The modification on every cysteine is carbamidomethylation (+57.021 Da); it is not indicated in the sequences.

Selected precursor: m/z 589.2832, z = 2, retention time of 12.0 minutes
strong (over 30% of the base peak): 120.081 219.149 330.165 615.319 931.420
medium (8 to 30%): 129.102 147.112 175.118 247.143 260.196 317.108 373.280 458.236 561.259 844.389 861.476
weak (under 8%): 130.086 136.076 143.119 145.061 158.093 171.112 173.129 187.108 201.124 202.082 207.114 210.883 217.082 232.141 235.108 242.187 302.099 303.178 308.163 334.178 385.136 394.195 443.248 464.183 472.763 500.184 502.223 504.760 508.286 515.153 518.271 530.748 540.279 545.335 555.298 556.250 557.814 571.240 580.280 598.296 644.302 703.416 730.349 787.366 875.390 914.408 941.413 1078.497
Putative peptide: VFSGGDPSQQR
P(correct): 0.99
Modified residues: none
Calculated mass: 1176.5523 Da
Backbone bonds with an ion: 9 of 10
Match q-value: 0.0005
Order taken from the database: S8-Q9
Interpreted peaks: 120.081 immonium F, 145.061 internal SG, 158.093 y(1)-NH3, 175.118 y(1), 202.082 internal SGG, 207.114 internal FS-CO, 219.149 a(2), 235.108 internal FS, 247.143 b(2), 303.178 y(2), 308.163 y(5) 2+, 317.108 internal SGGD, 334.178 b(3), 518.271 y(4), 530.748 y(10)-H2O 2+, 580.280 parent-H2O 2+, 598.296 y(5)-NH3, 615.319 y(5), 730.349 y(6), 787.366 y(7), 844.389 y(8), 875.390 b(9), 914.408 y(9)-NH3, 931.420 y(9), 1078.497 y(10)

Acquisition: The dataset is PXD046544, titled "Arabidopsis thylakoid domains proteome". Sample: Arabidopsis thaliana. Experimental condition: strain: Col-0; genotype: wild type; material: thylakoid grana fraction. The digesting enzyme was trypsin. Fragment spectra were generated by HCD and measured on Q Exactive.